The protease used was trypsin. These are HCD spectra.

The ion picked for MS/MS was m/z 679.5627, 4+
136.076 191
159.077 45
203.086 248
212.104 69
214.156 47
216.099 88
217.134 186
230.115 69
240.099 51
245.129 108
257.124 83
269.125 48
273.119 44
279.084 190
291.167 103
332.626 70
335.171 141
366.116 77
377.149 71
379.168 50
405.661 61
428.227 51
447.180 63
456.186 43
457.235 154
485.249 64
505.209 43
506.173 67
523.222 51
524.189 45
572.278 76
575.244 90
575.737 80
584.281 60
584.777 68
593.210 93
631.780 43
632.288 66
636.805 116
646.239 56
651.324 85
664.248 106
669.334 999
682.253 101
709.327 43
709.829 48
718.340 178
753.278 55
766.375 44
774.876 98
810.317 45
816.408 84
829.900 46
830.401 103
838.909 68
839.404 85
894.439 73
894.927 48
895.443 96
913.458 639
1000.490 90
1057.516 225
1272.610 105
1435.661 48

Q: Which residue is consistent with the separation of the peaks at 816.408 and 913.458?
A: The gap equals 97.050 and corresponds to proline (P), which has a residue mass of 97.053.

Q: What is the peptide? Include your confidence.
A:
  M[Oxidation]MSSASAAGTQQIYSQGSPFPSGHSGK (prob. 85%)
  MM[Oxidation]SSASAAGTQQIYSQGSPFPSGHSGK (prob. 15%)

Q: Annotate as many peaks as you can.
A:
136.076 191 imm Y
159.077 45 int SA
203.086 248 n/a
212.104 69 int TQ-18
214.156 47 n/a
216.099 88 int SQ
217.134 186 int PF-28
230.115 69 int TQ
240.099 51 n/a
245.129 108 int PF
257.124 83 int QQ
269.125 48 n/a
273.119 44 int SQG
279.084 190 b2
291.167 103 y3
332.626 70 n/a
335.171 141 y7(2+)
366.116 77 b3
377.149 71 int MSSA
379.168 50 n/a
405.661 61 n/a
428.227 51 y4
447.180 63 n/a
456.186 43 n/a
457.235 154 y9(2+)
485.249 64 y5
505.209 43 n/a
506.173 67 b5-18
523.222 51 n/a
524.189 45 b5
572.278 76 y6
575.244 90 n/a
575.737 80 n/a
584.281 60 y12-18(2+)
584.777 68 y12-17(2+)
593.210 93 b6-18
631.780 43 n/a
632.288 66 n/a
636.805 116 y13(2+)
646.239 56 n/a
651.324 85 y7-18
664.248 106 b7-18
669.334 999 y7
682.253 101 b7
709.327 43 y14-18(2+)
709.829 48 y14-17(2+)
718.340 178 y14(2+)
753.278 55 n/a
766.375 44 y15-17(2+)
774.876 98 y15(2+)
810.317 45 b9
816.408 84 y8
829.900 46 y16-18(2+)
830.401 103 y16-17(2+)
838.909 68 y16(2+)
839.404 85 y16(2+) 13C
894.439 73 n/a
894.927 48 n/a
895.443 96 y9-18
913.458 639 y9
1000.490 90 y10
1057.516 225 y11
1272.610 105 y13
1435.661 48 y14

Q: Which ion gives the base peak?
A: The identity of the m/z 669.334 peak is y7: the last 7 residues (PSGHSGK), charge 1+.